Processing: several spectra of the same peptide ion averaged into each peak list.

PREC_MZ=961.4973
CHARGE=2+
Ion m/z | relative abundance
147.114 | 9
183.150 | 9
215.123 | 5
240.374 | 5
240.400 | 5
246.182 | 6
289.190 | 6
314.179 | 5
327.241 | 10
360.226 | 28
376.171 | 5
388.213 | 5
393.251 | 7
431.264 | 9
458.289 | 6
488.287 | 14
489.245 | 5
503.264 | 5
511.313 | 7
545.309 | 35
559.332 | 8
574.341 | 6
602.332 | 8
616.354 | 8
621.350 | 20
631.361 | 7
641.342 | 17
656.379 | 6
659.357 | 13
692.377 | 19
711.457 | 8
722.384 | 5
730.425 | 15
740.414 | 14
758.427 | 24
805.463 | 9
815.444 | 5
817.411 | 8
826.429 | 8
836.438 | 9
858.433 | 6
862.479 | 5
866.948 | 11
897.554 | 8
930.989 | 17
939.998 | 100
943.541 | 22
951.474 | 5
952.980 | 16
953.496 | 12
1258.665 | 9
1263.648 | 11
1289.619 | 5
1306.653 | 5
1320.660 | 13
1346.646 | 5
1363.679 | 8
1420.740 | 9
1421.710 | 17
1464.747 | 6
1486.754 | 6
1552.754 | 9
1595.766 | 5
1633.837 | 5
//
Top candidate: KVVM(carb)TGPSKDNTPMFVK
Confidence: firm
Molecular formula: C84H140N22O25S2
Calculated monoisotopic mass: 1920.9801 Da
Explained intensity: 27%
Backbone bonds with an ion: 10 of 16
Protein: Glyceraldehyde-3-phosphate dehydrogenase A (gapA, P0A9B2)
Residues whose order the peaks leave open: K1-V3, P7-K9, N11-T12, P13-M14
What each peak is:
147.114	y1
246.182	y2
327.241	b3
376.171	int(PMF)
393.251	y3
574.341	a5
602.332	b5
621.350	y5
631.361	a6
641.342	b6-18
659.357	b6
836.438	y7
951.474	y8
952.980	precursor-17(2+)
953.496	precursor-17(2+) isotope
1263.648	y11
1320.660	y12
1421.710	y13
1595.766	y14

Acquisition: Species: Escherichia coli. Acquired with HCD fragmentation.